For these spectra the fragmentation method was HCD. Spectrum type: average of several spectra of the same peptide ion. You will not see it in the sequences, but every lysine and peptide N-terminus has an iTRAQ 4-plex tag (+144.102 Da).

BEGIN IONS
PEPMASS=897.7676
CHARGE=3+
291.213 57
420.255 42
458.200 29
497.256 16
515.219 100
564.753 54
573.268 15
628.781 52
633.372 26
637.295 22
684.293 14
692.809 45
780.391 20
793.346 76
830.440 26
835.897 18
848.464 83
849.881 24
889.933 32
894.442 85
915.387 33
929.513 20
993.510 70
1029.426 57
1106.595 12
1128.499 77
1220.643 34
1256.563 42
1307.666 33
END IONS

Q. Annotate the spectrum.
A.
m/z 291.21: y1
m/z 420.26: y2
m/z 458.20: b7++
m/z 497.26: y7++
m/z 515.22: b8++
m/z 564.75: b9++
m/z 628.78: b10++
m/z 684.29: b11-NH3++
m/z 692.81: b11++
m/z 793.35: b14++
m/z 830.44: y6-CH4SO
m/z 849.88: b15++
m/z 894.44: y6
m/z 915.39: b7
m/z 929.51: y7-CH4SO
m/z 993.51: y7
m/z 1029.43: b8
m/z 1106.60: y8
m/z 1128.50: b9
m/z 1220.64: y10
m/z 1256.56: b10
m/z 1307.67: y11

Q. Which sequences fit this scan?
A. EHTSNSDNVQQSGGIVNM(ox)NVEK
ID confidence: 0.99

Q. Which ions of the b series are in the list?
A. b7, b8, b9, b10, b11, b14 and b15.

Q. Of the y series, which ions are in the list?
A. y1, y2, y6, y7, y8, y10 and y11.

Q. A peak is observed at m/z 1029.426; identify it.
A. The peak at m/z 1029.426 belongs to b8, i.e. the first 8 residues (EHTSNSDN), charge 1+.